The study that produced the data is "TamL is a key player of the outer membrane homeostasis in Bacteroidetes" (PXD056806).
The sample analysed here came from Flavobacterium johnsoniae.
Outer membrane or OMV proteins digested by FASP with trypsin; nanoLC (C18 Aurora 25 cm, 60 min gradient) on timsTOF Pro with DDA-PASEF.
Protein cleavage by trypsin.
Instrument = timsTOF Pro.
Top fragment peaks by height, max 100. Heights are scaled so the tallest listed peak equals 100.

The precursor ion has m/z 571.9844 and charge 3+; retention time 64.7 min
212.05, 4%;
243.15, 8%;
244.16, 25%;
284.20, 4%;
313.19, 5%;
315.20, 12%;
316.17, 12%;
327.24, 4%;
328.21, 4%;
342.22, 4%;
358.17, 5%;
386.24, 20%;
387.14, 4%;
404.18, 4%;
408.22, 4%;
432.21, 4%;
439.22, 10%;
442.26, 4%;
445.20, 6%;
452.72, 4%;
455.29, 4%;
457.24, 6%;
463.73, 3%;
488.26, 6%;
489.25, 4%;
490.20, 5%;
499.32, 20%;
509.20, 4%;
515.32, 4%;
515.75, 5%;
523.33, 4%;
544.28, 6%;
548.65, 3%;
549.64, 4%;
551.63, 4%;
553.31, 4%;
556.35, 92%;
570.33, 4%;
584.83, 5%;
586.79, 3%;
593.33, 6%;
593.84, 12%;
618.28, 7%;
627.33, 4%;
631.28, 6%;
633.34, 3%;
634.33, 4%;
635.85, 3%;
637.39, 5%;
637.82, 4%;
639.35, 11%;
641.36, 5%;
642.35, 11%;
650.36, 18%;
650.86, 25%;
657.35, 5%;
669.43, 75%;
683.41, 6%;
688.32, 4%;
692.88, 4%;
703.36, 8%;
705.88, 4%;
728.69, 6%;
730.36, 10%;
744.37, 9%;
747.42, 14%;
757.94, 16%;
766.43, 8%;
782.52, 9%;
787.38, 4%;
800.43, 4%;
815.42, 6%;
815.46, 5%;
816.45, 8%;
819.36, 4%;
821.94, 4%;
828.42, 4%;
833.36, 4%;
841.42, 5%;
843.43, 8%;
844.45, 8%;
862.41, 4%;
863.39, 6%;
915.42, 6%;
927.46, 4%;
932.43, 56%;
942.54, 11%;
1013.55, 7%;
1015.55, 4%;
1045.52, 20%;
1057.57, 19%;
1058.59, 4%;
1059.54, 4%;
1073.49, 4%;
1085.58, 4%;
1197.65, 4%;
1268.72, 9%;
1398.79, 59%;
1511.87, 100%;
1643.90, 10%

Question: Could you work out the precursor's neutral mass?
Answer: That works out to 1712.931 Da: (m/z − 1.00728) × 3.

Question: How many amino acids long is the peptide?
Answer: Residue count: 16.

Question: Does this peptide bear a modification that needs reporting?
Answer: Yes; carbamidomethylation on C8.

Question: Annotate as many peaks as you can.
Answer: 244.16 y2; 284.20 internal-IIG; 313.19 internal-GLAA; 315.20 y3; 316.17 b3; 386.24 y4; 455.29 internal-LVNK; 457.24 internal-VNKD; 499.32 y5; 556.35 y6; 584.83 y11-17^2+; 593.33 y11^2+; 641.36 y12-18^2+; 650.36 y12^2+; 650.86 y12^2+ iso1; 669.43 y7; 747.42 y14-18^2+; 782.52 y8; 821.94 y15^2+; 915.42 b8-17; 932.43 b8; 942.54 y9; 1045.52 b9; 1057.57 y10; 1398.79 y13; 1511.87 y14

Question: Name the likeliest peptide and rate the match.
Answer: AMLVNKDC[Carbamidomethyl]IIGLAAPK (99%)

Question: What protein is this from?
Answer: Homogentisate 1,2-dioxygenase (SAMN05444388_10987, A0A1M5S2T9), residues 93 to 108.